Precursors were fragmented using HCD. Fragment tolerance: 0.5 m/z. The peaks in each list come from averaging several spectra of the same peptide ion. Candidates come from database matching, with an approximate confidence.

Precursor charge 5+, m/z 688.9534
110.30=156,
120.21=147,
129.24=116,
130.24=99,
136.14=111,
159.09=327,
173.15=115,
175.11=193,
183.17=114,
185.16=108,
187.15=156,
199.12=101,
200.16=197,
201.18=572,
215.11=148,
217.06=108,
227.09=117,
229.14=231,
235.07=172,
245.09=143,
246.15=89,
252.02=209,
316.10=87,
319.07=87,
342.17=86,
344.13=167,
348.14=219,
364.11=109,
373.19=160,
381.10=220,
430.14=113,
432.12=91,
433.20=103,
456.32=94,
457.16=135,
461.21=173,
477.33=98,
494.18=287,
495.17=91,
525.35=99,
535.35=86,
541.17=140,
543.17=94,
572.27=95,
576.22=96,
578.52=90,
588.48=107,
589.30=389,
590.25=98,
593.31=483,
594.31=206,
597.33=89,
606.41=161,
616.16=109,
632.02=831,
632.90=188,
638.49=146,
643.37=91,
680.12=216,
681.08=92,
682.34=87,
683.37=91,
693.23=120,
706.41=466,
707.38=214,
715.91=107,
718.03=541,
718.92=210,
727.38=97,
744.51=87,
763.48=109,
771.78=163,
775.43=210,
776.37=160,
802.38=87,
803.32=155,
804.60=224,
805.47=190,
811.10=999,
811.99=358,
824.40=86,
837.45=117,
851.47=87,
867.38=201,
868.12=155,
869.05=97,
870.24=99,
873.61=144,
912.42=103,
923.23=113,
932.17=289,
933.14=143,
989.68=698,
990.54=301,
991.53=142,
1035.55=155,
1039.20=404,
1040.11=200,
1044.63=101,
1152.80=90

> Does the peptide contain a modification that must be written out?
Yes. Present: oxidation on M10.

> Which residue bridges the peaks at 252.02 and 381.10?
The distance between the peaks is 129.08, which fits the residue mass of glutamate (E), 129.04.

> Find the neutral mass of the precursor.
3439.731 Da, found by subtracting 1.00728 from the m/z and multiplying the difference by 5.

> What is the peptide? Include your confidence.
NHELVLVQGM[Oxidation]NLVDEIWGDARPNPPKEPTR
Conf.: near certain, 99%

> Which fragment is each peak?
811.10 is y14++, 632.02 is y11++, 989.68 is y17++, 718.03 is y13++, 593.31 is b5, 706.41 is b6, 1039.20 is y18++, 159.09 is imm W, 932.17 is y16++, 494.18 is b4, 381.10 is b3, 707.38 is b6 M+1, 252.02 is b2, 594.31 is b5 M+1, 175.11 is y1, 235.07 is b2-NH3, 373.19 is y3, 1035.55 is y9, 364.11 is b3-NH3 or y6++, 727.38 is y6, 576.22 is b5-NH3, 495.17 is b4 M+1, 1152.80 is y20++, 824.40 is y7

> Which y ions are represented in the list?
y1, y3, y6, y7, y9, y11, y13, y14, y16, y17, y18 and y20.